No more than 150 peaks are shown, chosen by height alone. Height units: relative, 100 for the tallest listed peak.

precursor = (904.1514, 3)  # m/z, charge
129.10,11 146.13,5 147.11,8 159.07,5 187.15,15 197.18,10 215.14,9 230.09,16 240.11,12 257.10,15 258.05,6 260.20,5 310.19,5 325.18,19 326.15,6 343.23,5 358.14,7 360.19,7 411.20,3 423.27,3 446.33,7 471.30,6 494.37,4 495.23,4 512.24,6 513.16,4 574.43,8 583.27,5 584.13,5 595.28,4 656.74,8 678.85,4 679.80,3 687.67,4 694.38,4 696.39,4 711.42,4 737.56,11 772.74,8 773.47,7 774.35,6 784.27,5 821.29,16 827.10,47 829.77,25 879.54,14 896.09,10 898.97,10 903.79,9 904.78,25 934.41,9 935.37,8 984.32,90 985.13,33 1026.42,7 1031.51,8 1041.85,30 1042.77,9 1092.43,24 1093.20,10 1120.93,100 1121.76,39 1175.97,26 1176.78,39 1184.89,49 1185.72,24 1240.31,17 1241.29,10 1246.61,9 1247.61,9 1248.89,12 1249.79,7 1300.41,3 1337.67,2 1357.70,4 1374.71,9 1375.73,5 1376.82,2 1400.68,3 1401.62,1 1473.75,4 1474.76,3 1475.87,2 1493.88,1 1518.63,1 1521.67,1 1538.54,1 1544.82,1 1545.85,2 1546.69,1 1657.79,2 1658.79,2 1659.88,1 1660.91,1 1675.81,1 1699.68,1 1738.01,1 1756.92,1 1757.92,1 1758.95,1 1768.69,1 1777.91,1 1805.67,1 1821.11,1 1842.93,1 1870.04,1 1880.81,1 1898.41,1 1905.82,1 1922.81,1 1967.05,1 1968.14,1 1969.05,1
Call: ITQQGTDPLVLAVQSKEQAEQWLK, very high
Modifications: none
Chemical formula: C120H196N32O39
Mass error: -0.5 ppm
Matched intensity: 56%
Species: Mus musculus
Measured neutral mass: 2709.432 Da
Assignments: y1-18 at 129.10, y1 at 147.11, W immonium at 159.07, a2 at 187.15, b2-18 at 197.18, b2 at 215.14, y2 at 260.20, b3-18 at 325.18, b3 at 343.23, y3 at 446.33, b4 at 471.30, y4 at 574.43, y17(3+) at 656.74, y12(2+) at 737.56, y13(2+) at 772.74, y22-18(3+) at 827.10, y14(2+) at 829.77, b17-18(2+) at 896.09, y17(2+) at 984.32, y8 at 1031.51, y18(2+) at 1041.85, y19(2+) at 1092.43, y20(2+) at 1120.93, y21-18(2+) or y21-17(2+) at 1175.97, y21(2+) at 1184.89, y10 at 1246.61, y22(2+) at 1248.89, y11-17 at 1357.70, y11 at 1374.71, y11 isotope at 1375.73, y12 at 1473.75, y12 isotope at 1474.76, y13 at 1544.82, y14 at 1657.79, y14 isotope at 1658.79, y15 at 1756.92, y15 isotope at 1757.92, y16 at 1870.04, y17 at 1967.05, y17 isotope at 1968.14

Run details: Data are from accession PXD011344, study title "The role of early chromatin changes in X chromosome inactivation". The sample is from Mus musculus. Sample details: strain: TX1072 female embryonic stem cell line or derived clone; material: embryonic stem cell nuclear extract; extract: anti-FLAG immunoprecipitation, on-bead digest. Enzyme used for proteolysis: trypsin. The fragmentation method was HCD, and the measurements were made on Orbitrap Fusion. MS2 resolution: low (0.5 m/z tolerance).